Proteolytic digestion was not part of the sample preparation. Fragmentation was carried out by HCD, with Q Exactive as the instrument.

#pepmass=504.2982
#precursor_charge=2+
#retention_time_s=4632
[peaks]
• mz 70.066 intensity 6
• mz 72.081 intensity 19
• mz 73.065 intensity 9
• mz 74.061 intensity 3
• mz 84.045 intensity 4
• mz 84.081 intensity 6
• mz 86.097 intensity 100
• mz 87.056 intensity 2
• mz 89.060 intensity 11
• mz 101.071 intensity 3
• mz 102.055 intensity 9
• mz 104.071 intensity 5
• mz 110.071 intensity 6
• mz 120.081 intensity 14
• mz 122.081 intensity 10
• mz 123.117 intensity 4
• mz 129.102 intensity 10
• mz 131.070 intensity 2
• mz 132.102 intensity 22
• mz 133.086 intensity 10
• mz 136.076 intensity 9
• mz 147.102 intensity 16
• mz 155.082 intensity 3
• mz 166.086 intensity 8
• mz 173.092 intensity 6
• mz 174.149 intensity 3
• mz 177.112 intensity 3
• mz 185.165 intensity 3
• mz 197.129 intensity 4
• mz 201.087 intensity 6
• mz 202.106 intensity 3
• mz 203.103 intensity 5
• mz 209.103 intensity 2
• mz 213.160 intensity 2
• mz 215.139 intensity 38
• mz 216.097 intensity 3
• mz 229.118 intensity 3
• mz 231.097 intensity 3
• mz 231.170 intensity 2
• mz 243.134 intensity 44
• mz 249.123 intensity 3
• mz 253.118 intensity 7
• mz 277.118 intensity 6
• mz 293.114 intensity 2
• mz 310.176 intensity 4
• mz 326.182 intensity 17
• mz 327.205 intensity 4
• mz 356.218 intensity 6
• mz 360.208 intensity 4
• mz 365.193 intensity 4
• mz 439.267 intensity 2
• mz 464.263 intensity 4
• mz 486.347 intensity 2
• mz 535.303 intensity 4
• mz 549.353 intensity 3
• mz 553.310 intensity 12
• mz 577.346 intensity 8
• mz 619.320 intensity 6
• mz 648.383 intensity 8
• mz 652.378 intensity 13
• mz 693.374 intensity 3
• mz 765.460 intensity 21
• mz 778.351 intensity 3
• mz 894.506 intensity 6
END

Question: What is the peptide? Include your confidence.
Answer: LELVNIHAV - 0.99

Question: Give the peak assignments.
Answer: Imm-V 72.081; Imm-E-H2O 84.045; Imm-L/I 86.097; Imm-N 87.056; Imm-E 102.055; Imm-H 110.071; internal LV-CO 185.165; internal HA 209.103; internal LV 213.160; a2 215.139; b2 243.134; y3 326.182; internal LVN 327.205; b3 356.218; internal NIH 365.193; y4 439.267; internal VNIH 464.263; y5 553.310; y6 652.378; y7 765.460; y8 894.506